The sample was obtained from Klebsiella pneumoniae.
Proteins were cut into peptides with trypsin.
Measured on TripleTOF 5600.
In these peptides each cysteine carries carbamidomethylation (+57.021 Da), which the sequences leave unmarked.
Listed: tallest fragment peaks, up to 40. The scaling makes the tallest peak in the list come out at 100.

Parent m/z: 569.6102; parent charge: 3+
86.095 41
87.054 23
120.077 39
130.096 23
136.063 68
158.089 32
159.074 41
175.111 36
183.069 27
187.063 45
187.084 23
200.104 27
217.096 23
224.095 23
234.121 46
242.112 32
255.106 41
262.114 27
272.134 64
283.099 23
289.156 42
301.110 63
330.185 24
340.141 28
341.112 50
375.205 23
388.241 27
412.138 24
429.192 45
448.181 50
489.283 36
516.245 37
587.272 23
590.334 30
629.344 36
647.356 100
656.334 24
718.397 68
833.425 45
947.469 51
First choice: DANFIAQNDAGTTVNR 99%
Chemical formula: C70H111N23O27 | Monoisotopic mass: 1705.8020 Da | Precursor error: +4.0 ppm | Matched intensity: 46% | Bonds covered: 9 of 15 | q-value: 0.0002
Annotation:
- 388.241: y3+ +VNR
- 489.283: y4+ +T
- 590.334: y5+ +T
- 647.356: y6+ +G
- 718.397: y7+ +A
- 833.425: y8+ +D
- 947.469: y9+ +N
- 301.110: b3+ +DAN
- 448.181: b4+ +F
- 272.134: y2-NH3+
- 629.344: y6-H2O+
- 159.074: a2+
- 200.104: internal-AQ
- 375.205: internal-NFI
- 86.095: Imm-L/I